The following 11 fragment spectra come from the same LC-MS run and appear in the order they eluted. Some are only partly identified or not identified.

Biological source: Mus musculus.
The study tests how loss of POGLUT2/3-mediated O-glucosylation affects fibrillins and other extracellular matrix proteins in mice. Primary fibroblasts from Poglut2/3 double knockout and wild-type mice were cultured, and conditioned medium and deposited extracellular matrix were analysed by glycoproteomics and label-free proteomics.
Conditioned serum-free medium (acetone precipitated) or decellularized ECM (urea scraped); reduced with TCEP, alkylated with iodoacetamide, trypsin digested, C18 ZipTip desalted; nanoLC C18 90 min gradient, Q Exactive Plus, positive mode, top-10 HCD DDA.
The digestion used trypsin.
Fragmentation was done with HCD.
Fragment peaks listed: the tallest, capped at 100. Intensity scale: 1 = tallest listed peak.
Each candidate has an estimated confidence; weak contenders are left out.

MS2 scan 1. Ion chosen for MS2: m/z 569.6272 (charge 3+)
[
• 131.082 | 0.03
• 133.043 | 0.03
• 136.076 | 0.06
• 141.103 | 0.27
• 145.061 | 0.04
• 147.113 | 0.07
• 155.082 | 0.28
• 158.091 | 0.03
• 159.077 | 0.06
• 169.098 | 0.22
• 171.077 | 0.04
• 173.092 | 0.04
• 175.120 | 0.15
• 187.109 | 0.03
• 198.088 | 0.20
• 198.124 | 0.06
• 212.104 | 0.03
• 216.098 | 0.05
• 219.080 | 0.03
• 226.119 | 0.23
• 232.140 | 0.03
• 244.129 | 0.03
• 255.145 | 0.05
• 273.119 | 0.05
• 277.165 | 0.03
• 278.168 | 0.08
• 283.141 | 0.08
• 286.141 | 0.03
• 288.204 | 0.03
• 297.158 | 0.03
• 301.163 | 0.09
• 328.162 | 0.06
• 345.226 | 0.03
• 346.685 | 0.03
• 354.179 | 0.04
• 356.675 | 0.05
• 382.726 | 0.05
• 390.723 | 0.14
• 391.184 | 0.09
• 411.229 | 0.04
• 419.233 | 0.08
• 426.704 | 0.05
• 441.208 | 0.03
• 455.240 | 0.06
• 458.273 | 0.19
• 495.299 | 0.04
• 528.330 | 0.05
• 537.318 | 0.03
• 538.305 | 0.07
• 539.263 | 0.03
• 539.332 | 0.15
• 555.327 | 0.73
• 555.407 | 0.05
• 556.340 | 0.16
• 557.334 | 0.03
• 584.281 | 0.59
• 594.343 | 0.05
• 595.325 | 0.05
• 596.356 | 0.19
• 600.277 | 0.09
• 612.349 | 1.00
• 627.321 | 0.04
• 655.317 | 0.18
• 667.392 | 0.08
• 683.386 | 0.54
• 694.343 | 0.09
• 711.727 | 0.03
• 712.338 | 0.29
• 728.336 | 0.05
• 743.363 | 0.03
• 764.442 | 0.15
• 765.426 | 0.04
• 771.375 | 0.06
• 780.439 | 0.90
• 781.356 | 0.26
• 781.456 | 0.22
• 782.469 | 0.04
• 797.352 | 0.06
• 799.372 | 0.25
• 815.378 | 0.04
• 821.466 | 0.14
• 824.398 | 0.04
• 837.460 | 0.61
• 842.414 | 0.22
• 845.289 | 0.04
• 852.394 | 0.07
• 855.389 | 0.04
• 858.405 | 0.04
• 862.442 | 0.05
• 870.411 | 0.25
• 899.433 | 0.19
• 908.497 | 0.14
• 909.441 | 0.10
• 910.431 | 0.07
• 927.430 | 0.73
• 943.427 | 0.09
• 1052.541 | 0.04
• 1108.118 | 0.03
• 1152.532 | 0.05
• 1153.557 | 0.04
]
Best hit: RGSPGEAGSAGPAGPP[Oxidation]GLR
Confidence: fairly high, 90%
Error: +6.0 ppm | Bonds covered: 15 of 18 | From protein: Collagen alpha-2(I) chain (Col1a2, Q01149) | Observed mass: 1705.860 Da
Identified fragments: 131.082 int. SA-CO, 141.103 int. PA-CO, 145.061 int. GS, 155.082 int. PG, 158.091 y1-NH3+, 159.077 int. SA, 169.098 int. PA, 171.077 int. P[Oxidation]G, 175.120 y1+, 198.088 int. AGS-H2O, 216.098 int. AGS, 226.119 int. AGP, 273.119 int. GSAG, 278.168 y5++, 283.141 int. GPAG, 288.204 y2+, 297.158 int. AGPA, 301.163 b3+, 328.162 b7++, 345.226 y3+, 356.675 b8++, 390.723 y8++, 391.184 b9-H2O++, 419.233 y9++, 426.704 b10-H2O++, 455.240 b5+, 458.273 y4+, 538.305 y5-NH3+, 539.263 b13-H2O++, 555.327 y5+, 584.281 b6+, 595.325 y6-NH3+, 612.349 y6+, 627.321 a7+, 655.317 b7+, 683.386 y7+, 712.338 b8+, 771.375 a9+, 780.439 y8+, 781.356 b9-H2O+, 799.372 b9+, 837.460 y9+, 842.414 a10+, 852.394 b10-H2O+, 870.411 b10+, 899.433 a11+, 908.497 y10+, 927.430 b11+

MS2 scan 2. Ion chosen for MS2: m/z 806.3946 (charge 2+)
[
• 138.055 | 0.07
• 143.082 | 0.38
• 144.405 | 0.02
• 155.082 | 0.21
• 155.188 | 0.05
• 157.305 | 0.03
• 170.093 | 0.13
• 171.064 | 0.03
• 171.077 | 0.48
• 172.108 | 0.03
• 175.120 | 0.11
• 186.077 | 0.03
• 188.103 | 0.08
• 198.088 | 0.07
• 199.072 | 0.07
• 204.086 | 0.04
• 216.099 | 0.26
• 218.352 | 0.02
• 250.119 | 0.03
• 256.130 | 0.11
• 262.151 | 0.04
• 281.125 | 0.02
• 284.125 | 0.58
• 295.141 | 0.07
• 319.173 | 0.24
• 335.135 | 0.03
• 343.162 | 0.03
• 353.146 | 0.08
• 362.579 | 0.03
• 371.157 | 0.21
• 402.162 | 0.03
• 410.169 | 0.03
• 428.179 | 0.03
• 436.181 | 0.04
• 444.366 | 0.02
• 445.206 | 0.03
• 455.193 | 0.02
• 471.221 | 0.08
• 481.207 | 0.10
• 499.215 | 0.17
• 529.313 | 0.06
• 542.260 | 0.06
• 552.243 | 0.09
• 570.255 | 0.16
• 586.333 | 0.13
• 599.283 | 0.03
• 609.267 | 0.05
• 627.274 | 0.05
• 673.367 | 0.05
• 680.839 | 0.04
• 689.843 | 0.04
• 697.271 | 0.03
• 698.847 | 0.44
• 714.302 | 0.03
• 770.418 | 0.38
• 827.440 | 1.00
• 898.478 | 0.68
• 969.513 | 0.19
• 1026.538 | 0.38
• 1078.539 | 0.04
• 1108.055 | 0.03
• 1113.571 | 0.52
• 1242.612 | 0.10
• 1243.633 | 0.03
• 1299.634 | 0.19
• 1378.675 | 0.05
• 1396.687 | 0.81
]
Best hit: [Carbamidomethyl]-GTPGESGAAGPSGPIGSR
Confidence: medium, 65%
Other contenders: none of these - very low, 35%
Observed mass: 1610.775 Da
Identified fragments: 143.082 int. AA, 155.082 int. PG, 175.120 y1+, 188.103 a2+, 198.088 b2-H2O+, 216.099 b2+, 256.130 int. TPG, 262.151 y2+, 284.125 int. PGE, 295.141 b3-H2O+, 319.173 y3+, 371.157 int. PGES, 428.179 int. PGESG, 471.221 a5+, 481.207 b5-H2O+, 499.215 b5+, 529.313 y5+, 586.333 y6+, 673.367 y7+, 689.843 y16-H2O++, 698.847 y16++, 714.302 b8+, 770.418 y8+, 827.440 y9+, 898.478 y10+, 969.513 y11+, 1026.538 y12+, 1113.571 y13+, 1242.612 y14+, 1299.634 y15+, 1378.675 y16-H2O+, 1396.687 y16+

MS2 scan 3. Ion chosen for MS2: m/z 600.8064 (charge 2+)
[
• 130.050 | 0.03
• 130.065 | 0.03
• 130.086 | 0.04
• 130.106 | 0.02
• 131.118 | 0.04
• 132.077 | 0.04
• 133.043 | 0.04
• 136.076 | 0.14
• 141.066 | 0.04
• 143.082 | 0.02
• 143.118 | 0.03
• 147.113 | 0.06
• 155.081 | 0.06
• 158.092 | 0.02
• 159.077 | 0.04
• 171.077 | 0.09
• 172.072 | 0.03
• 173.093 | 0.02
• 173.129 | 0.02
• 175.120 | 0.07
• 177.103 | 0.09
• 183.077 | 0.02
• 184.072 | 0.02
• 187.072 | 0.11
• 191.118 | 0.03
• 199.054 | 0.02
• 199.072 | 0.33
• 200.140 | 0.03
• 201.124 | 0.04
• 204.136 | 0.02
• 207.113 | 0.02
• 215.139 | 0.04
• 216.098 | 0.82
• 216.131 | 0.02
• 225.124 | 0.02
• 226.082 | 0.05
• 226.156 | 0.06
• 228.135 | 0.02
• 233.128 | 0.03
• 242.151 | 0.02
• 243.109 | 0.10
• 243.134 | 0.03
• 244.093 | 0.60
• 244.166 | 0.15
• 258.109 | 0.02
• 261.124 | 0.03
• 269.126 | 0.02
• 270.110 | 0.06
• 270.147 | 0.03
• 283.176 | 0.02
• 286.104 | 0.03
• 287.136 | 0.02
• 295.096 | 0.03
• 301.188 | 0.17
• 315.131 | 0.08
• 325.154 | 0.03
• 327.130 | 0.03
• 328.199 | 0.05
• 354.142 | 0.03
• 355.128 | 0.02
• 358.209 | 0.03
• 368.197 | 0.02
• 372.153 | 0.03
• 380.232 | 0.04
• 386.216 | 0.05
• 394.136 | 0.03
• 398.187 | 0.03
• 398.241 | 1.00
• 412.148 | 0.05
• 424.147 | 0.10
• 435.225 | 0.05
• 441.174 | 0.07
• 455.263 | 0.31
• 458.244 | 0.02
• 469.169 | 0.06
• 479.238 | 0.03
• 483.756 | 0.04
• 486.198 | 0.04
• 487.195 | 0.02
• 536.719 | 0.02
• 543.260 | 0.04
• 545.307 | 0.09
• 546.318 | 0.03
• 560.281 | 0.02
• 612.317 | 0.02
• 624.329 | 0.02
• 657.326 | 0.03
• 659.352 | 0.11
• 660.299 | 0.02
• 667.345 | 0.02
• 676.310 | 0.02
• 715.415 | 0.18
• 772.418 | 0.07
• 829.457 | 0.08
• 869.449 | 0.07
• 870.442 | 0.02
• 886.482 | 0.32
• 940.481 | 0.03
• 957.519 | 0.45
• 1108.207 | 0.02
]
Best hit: [Carbamidomethyl]-GEAGNIGFPGPK
Confidence: low, 55%
Other contenders: GE[Carbamidomethyl]AGNIGFPGPK - very low, 15%; none of these - very low, 30%
Localization is not certain.
Observed mass: 1199.598 Da
Identified fragments under the best match: 130.086 y1-NH3+, 147.113 y1+, 155.081 int. PG, 172.072 int. GN, 200.140 int. NI-CO, 216.098 a2+, 226.082 b2-H2O+, 226.156 y2-H2O+, 228.135 int. NI, 243.109 int. AGN, 244.093 b2+, 244.166 y2+, 258.109 int. EAG, 283.176 y3-H2O+, 287.136 a3+, 301.188 y3+, 315.131 b3+, 354.142 b4-H2O+, 358.209 y7++, 372.153 b4+, 380.232 y4-H2O+, 398.241 y4+, 469.169 b5-NH3+, 486.198 b5+, 545.307 y5+, 715.415 y7+, 829.457 y8+, 869.449 y9-NH3+, 886.482 y9+, 957.519 y10+

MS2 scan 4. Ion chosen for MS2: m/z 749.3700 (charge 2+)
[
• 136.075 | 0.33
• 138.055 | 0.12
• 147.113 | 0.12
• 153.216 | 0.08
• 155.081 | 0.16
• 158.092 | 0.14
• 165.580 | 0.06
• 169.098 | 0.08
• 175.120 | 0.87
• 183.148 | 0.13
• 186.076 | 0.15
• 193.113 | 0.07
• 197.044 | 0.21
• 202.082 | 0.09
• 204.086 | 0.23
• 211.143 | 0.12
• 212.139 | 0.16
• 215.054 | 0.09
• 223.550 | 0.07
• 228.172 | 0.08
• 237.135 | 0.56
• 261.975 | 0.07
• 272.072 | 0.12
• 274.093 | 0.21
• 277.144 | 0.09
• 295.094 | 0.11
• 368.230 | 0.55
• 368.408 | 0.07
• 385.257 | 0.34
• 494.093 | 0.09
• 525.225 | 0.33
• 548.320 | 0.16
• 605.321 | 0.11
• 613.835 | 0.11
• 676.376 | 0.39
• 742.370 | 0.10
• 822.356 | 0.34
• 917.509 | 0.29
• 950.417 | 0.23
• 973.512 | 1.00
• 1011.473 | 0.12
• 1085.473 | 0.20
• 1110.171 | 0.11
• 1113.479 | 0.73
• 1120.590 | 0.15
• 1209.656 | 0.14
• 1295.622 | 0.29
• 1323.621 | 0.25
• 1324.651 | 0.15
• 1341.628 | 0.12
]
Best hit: C[Carbamidomethyl]Q[Ammonia-loss]PRPAEQYPLR
Confidence: medium, 75%
Other contenders: none of these - very low, 25%
Observed mass: 1496.725 Da
Identified fragments: 136.075 Y immonium, 158.092 y1-NH3+, 169.098 int. PA, 175.120 y1+, 183.148 int. PL-CO, 211.143 int. PL, 272.072 b2+, 368.230 y3-NH3+, 385.257 y3+, 525.225 b4+, 548.320 y4+, 605.321 y10-NH3++, 613.835 y10++, 676.376 y5+, 822.356 b7+, 950.417 b8+, 973.512 y8+, 1113.479 b9+, 1295.622 a11+, 1323.621 b11+

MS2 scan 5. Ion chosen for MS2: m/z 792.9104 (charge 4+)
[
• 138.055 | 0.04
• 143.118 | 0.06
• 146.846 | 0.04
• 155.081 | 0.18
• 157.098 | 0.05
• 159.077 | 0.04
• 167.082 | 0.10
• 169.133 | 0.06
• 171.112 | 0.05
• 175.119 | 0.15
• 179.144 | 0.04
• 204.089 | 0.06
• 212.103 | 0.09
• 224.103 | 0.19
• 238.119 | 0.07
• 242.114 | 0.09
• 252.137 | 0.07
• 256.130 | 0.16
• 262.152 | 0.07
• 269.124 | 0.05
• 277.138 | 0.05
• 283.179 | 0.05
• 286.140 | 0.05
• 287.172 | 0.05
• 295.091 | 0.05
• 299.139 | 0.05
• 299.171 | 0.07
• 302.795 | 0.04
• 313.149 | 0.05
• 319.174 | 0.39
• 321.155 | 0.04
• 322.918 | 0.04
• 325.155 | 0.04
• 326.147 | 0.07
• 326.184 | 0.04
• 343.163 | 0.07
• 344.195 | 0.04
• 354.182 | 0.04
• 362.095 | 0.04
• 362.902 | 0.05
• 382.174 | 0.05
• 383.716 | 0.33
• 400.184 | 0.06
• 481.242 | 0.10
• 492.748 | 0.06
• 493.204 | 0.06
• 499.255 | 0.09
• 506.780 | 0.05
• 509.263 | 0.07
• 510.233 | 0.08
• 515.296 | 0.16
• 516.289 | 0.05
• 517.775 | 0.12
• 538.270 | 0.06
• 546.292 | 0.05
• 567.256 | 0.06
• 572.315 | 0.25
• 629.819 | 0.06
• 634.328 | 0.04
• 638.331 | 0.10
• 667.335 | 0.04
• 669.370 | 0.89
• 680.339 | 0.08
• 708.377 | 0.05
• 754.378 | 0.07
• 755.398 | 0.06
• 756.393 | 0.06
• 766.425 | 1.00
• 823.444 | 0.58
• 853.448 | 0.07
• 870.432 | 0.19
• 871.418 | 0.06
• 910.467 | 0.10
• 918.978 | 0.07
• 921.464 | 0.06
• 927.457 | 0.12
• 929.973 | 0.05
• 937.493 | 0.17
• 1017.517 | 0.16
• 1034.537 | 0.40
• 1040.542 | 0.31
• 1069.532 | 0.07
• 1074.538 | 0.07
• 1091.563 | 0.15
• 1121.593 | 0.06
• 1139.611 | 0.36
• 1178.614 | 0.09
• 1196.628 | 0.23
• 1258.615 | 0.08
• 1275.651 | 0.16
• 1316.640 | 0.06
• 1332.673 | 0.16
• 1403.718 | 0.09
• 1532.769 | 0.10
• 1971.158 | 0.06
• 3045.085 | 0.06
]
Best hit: not identified
Observed mass: 3167.612 Da

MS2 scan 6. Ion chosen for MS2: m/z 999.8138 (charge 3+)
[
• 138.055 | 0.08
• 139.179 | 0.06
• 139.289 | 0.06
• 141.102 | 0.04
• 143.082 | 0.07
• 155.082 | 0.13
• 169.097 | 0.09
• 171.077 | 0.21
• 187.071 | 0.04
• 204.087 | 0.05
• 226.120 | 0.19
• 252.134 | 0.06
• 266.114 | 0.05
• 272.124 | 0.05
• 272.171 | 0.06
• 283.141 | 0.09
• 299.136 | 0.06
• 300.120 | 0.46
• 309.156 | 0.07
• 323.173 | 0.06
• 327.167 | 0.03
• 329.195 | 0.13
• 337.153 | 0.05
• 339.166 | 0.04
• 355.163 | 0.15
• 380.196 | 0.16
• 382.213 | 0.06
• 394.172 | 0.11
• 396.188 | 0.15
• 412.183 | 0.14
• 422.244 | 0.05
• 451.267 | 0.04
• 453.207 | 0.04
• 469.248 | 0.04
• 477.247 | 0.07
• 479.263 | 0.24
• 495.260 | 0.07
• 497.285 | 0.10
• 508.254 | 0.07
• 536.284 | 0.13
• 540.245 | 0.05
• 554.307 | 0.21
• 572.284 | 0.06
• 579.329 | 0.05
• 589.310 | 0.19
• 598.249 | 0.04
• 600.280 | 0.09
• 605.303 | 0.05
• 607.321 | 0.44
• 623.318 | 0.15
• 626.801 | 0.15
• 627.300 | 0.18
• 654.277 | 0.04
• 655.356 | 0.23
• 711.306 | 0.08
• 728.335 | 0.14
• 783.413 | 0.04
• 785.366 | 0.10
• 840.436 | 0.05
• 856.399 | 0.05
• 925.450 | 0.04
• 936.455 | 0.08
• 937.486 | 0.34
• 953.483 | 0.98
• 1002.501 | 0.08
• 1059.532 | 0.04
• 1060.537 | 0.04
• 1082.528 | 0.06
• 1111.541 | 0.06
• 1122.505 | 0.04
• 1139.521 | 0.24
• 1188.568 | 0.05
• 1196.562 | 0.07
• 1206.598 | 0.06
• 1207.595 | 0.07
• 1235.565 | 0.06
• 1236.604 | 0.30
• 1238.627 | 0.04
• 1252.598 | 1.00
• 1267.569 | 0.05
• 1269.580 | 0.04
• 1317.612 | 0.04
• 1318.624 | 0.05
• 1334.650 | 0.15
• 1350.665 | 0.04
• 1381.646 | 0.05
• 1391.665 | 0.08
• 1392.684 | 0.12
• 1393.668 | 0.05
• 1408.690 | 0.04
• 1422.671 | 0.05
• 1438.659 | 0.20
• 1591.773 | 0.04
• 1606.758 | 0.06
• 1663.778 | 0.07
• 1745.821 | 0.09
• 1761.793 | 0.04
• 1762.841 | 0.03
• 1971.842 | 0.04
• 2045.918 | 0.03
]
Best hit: GPPGAVGAP[Oxidation]GPQGFQGPAGEP[Oxidation]GEP[Oxidation]GQTGPAGPR
Confidence: medium, 70%
Other contenders: none of these - very low, 30%
Observed mass: 2996.420 Da
Identified fragments: 141.102 int. PA-CO, 143.082 int. P[Oxidation]G-CO, 155.082 b2+, 169.097 int. PA, 171.077 int. P[Oxidation]G, 187.071 int. GE, 226.120 int. PQ, 252.134 b3+, 272.171 y2+, 283.141 int. GPQ, 299.136 int. P[Oxidation]GQ, 300.120 int. GEP[Oxidation], 309.156 b4+, 323.173 int. PPGA, 327.167 int. TGPA, 329.195 y3+, 339.166 int. AP[Oxidation]GP, 355.163 int. PAGE, 380.196 b5+, 382.213 int. PGAVG, 396.188 int. P[Oxidation]GPQ, 422.244 int. PPGAV, 451.267 a6+, 477.247 y10++, 479.263 b6+, 497.285 y5+, 536.284 b7+, 554.307 y6+, 579.329 a8+, 589.310 b8-H2O+, 598.249 int. P[Oxidation]GEP[Oxidation]GQ, 600.280 int. P[Oxidation]GPQGF, 607.321 b8+, 626.801 y13++, 627.300 y13++ 13C, 655.356 y7+, 783.413 y8+, 840.436 y9+, 936.455 y10-NH3+, 953.483 y10+, 1002.501 b12+, 1059.532 b13+, 1060.537 b13+ 13C, 1082.528 y11+, 1122.505 y12-NH3+, 1139.521 y24++, 1188.568 b14-H2O+, 1206.598 b14+, 1207.595 b14+ 13C, 1235.565 y13-NH3+, 1252.598 y13+, 1317.612 b15-NH3+, 1318.624 b15-NH3+ 13C, 1334.650 b15+, 1381.646 y14+, 1391.665 b16+, 1438.659 y15+, 1606.758 y17+, 1663.778 y18+, 1745.821 b20+

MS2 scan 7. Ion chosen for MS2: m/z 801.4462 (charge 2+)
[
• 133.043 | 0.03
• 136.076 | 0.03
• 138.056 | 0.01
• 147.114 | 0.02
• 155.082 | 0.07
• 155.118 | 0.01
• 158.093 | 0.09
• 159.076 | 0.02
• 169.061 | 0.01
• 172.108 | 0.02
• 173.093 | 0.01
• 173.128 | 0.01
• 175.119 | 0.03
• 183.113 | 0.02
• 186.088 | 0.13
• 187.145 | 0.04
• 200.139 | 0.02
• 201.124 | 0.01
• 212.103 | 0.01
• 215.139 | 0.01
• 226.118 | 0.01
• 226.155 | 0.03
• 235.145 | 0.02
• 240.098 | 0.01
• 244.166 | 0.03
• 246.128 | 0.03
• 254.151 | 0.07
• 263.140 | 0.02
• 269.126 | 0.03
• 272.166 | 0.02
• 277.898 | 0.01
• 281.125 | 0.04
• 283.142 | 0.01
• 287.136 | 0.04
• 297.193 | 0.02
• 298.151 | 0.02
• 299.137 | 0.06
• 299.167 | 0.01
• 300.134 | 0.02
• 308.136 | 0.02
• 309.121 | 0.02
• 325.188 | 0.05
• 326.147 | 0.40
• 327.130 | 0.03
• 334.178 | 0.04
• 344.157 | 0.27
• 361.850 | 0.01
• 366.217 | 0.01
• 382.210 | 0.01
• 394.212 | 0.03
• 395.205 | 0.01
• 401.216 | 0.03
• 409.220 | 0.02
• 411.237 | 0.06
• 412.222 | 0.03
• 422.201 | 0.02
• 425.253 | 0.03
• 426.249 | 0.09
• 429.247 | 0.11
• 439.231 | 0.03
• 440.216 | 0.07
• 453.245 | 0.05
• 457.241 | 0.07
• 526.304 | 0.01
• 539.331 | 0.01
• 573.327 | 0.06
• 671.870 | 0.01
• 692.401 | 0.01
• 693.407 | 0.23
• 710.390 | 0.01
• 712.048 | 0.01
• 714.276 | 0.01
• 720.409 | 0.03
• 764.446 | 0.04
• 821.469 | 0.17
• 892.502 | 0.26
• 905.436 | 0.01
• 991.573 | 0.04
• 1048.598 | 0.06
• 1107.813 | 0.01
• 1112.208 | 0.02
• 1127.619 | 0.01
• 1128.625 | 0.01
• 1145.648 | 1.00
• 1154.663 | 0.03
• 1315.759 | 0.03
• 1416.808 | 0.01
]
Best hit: [Carbamidomethyl]-GATGLPGVAGAPGLPGPR
Confidence: medium, 70%
Other contenders: none of these - very low, 30%
Observed mass: 1600.878 Da
Identified fragments: 155.082 int. PG, 158.093 a2+, 159.076 int. TG, 173.093 int. AT, 175.119 y1+, 186.088 b2+, 226.118 int. GAP, 254.151 int. PGV, 269.126 b3-H2O+, 283.142 int. GAPG, 287.136 b3+, 325.188 int. GLPG, 326.147 b4-H2O+, 344.157 b4+, 382.210 int. PGVAG, 409.220 y4-NH3+, 411.237 y9++, 426.249 y4+, 429.247 a5+, 439.231 b5-H2O+, 453.245 int. PGVAGA, 457.241 b5+, 539.331 y5+, 573.327 y13++, 693.407 y7+, 710.390 b8+, 764.446 y8+, 821.469 y9+, 892.502 y10+, 991.573 y11+, 1048.598 y12+, 1128.625 y13-NH3+, 1145.648 y13+, 1315.759 y15+, 1416.808 y16+

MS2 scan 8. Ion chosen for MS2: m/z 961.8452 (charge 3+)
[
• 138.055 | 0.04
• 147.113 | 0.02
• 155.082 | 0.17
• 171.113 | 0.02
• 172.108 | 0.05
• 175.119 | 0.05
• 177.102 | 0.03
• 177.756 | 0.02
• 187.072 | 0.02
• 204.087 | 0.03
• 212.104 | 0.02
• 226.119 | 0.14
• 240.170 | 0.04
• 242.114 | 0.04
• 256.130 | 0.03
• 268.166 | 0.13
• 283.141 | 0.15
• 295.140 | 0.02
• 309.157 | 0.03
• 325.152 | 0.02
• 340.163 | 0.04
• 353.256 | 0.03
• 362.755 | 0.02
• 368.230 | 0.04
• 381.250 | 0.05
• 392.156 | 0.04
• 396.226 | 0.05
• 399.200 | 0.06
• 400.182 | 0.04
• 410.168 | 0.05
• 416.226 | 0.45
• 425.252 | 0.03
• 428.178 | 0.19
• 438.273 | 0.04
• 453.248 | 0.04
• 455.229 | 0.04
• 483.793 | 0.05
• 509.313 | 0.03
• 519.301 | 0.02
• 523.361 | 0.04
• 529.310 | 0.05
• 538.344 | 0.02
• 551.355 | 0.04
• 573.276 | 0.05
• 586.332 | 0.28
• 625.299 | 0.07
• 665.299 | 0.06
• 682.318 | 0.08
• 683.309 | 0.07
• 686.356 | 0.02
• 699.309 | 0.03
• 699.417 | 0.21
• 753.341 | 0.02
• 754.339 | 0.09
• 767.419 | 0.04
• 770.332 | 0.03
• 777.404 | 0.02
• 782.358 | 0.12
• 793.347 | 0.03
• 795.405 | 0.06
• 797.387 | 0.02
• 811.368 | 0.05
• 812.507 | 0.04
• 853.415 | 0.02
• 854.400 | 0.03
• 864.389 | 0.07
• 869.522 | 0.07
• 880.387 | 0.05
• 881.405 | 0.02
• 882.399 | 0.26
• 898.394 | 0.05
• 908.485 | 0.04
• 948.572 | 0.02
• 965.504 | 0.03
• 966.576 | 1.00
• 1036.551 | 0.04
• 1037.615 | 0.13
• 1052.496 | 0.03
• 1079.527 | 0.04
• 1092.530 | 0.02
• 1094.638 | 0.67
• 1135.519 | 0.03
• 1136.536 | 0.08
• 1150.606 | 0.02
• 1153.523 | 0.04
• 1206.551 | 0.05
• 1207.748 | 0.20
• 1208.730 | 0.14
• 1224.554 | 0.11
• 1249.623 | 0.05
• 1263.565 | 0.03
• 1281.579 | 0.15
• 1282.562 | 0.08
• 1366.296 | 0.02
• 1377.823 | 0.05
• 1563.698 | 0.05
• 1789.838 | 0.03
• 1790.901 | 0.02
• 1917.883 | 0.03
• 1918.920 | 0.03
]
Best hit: GPSGEPGTAGAP[Oxidation]GTAGPQGLLGAPGILGLPGSR
Confidence: medium, 70%
Other contenders: none of these - very low, 30%
Observed mass: 2882.514 Da
Identified fragments: 155.082 b2+, 171.113 int. GL, 175.119 y1+, 187.072 int. GE, 226.119 int. PQ, 242.114 b3+, 256.130 int. PGT, 268.166 int. PGI, 283.141 int. GPQ, 340.163 int. GPQG, 381.250 int. PGIL, 396.226 int. PQGL, 399.200 y4-NH3+, 400.182 a5+, 410.168 b5-H2O+, 416.226 y4+, 428.178 b5+, 438.273 int. PGILG, 455.229 int. PGTAGA, 483.793 y10++, 509.313 int. PQGLL, 529.310 y5+, 551.355 int. PGILGL, 586.332 y6+, 665.299 b8-H2O+, 683.309 b8+, 699.417 y7+, 754.339 b9+, 793.347 b10-H2O+, 811.368 b10+, 812.507 y8+, 854.400 a11+, 864.389 b11-H2O+, 869.522 y9+, 882.399 b11+, 948.572 y10-H2O+, 966.576 y10+, 1037.615 y11+, 1094.638 y12+, 1153.523 b14+, 1206.551 b15-H2O+, 1224.554 b15+, 1263.565 b16-H2O+, 1281.579 b16+, 1377.823 y15+, 1563.698 b19+

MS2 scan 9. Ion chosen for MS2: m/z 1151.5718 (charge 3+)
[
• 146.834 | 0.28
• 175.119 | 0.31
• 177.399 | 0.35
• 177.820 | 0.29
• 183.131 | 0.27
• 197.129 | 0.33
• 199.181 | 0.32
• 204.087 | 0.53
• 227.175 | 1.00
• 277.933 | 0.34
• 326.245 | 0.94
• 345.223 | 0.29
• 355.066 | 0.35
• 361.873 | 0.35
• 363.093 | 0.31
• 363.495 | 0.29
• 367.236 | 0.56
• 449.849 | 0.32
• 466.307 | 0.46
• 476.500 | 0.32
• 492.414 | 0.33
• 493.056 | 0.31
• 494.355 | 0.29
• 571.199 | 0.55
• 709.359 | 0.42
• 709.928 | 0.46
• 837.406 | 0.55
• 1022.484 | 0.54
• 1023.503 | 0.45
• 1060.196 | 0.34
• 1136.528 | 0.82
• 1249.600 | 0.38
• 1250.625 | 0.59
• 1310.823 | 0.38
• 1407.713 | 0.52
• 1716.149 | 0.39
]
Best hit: LLVISAPNDEDWAYSQQLSALNGQAC[Carbamidomethyl]NFGLR via the M+2 peak
Confidence: fairly high, 85%
Other contenders: none of these - very low, 15%
Bonds covered: 8 of 30 | From protein: Coiled-coil domain-containing protein 80 (Ccdc80, Q8R2G6) | Observed mass: 3451.694 Da (M+2 peak)
Identified fragments: 175.119 y1+, 199.181 a2+, 227.175 b2+, 326.245 b3+, 345.223 y3+, 571.199 int. PNDED, 837.406 y7+, 1022.484 y9+, 1136.528 y10+, 1249.600 y11+

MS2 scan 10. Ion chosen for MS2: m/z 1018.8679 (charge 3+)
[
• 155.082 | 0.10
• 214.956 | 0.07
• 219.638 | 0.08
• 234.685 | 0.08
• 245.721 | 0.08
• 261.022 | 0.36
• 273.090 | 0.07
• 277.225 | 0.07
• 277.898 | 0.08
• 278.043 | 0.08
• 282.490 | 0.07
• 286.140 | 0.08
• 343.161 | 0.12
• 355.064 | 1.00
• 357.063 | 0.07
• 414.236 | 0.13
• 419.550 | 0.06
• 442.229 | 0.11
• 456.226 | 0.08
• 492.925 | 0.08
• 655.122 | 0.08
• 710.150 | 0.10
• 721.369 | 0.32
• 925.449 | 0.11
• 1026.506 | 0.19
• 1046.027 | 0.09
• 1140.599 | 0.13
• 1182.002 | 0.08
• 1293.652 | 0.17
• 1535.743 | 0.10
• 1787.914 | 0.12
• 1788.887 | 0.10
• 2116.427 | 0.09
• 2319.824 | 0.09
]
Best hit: GDIGVPGTPGLPGFPGVSGPPGITGFPGFTGSR via the M+2 peak
Confidence: fairly high, 90%
Bonds covered: 8 of 32 | From protein: Collagen alpha-2(IV) chain (Col4a2, P08122) | Observed mass: 3053.582 Da (M+2 peak)
Identified fragments: 286.140 b3+, 343.161 b4+, 414.236 a5+, 442.229 b5+, 456.226 int. PGFPG, 721.369 y7+, 925.449 y9+, 1026.506 y10+, 1293.652 y13+, 1787.914 y19+

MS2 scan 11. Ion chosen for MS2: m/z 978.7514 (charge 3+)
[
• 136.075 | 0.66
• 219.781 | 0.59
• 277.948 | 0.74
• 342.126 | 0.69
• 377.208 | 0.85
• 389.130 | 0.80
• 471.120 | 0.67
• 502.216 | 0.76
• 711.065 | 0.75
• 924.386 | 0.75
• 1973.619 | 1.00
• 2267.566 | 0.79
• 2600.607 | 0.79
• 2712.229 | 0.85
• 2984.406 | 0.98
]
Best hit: C[Carbamidomethyl]PMIPC[Carbamidomethyl]YISSPDEC[Carbamidomethyl]LWM[Oxidation]DWVTEK via the M+1 peak
Confidence: low, 45%
Other contenders: C[Carbamidomethyl]PMIP[Oxidation]C[Carbamidomethyl]YISSPDEC[Carbamidomethyl]LWMDWVTEK via the M+1 peak - very low, 5%; C[Carbamidomethyl]PMIPC[Carbamidomethyl]YISSP[Oxidation]DEC[Carbamidomethyl]LWMDWVTEK via the M+1 peak - very low, 5%; none of these - low, 45%
Localization is not certain.
Observed mass: 2933.232 Da (M+1 peak)
Identified fragments under the best match: 136.075 Y immonium, 377.208 y3+, 389.130 b3+, 502.216 b4+